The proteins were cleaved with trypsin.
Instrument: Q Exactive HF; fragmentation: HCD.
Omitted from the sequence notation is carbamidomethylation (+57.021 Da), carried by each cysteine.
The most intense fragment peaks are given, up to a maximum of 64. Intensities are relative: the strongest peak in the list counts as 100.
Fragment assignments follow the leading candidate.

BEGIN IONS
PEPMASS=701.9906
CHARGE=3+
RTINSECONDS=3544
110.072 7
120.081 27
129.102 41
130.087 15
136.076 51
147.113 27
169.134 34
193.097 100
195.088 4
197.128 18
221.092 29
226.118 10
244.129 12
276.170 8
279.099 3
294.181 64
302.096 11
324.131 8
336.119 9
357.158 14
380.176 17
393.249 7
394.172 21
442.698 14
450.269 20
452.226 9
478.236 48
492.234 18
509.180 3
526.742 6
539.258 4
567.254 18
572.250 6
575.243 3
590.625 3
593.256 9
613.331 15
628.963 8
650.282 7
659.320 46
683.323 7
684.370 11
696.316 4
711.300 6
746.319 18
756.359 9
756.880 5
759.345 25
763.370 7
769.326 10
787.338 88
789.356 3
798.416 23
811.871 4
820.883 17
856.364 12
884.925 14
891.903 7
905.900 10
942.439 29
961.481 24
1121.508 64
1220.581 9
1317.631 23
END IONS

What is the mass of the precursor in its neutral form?
Mass (neutral) 2102.950 Da, computed as (m/z − 1.00728) × 3.

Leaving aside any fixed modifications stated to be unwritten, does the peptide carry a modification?
No, none to report.

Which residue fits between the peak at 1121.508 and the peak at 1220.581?
The gap comes to 99.073. The residue that fits is valine (V), residue mass 99.068.

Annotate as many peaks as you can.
{"y1 +K": 147.11, "y2 +F": 294.18, "y3 +V": 393.25, "y3(2+)": 197.13, "y4 +G": 450.27, "y5 +Y": 613.33, "y6 +A": 684.37, "y7 +N": 798.42, "y8 +Y": 961.48, "y9 +C": 1121.51, "y10 +V": 1220.58, "y11 +P": 1317.63, "y11(2+)": 659.32, "y13(2+) +GH": 756.36, "y14(2+) +E": 820.88, "y15(2+) +K": 884.93, "y16(2+) +D": 942.44, "b2 +GY": 221.09, "b3 +D": 336.12, "b5 +KE": 593.26, "b6 +G": 650.28, "b7 +H": 787.34, "b7(2+)": 394.17, "b8(2+) +P": 442.70, "b9(2+) +V": 492.23, "b10(2+) +C": 572.25, "b13(2+) +YNA": 746.32, "b15(2+) +YG": 856.36, "b16(2+) +V": 905.90, "y1-H2O": 129.10, "y1-NH3": 130.09, "y2-H2O": 276.17, "y14-H2O(2+)": 811.87, "b5-H2O": 575.24, "b7-H2O": 769.33, "a2": 193.10, "a7": 759.35, "p-NH3(3+)": 696.32, "internal GH": 195.09, "internal DK": 244.13, "internal YD": 279.10, "internal EGH": 324.13, "internal PVC": 357.16, "internal KEGH": 452.23, "internal CYNA": 509.18, "Imm-H": 110.07, "Imm-F": 120.08, "Imm-Y": 136.08}

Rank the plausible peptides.
GYDKEGHPVCYNAYGVFK [secure, 99%]

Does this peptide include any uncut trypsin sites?
The chain stayed uncut after K4, which makes 1.

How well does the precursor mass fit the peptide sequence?
The calculated value is m/z 701.9913, and the resulting error is -1.0 ppm.

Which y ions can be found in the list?
y1, y2, y3, y4, y5, y6, y7, y8, y9, y10, y11, y13, y14, y15 and y16.

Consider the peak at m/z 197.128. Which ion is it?
The peak at m/z 197.128 is assigned to y3(2+), which represents the last 3 residues (VFK), charge 2+.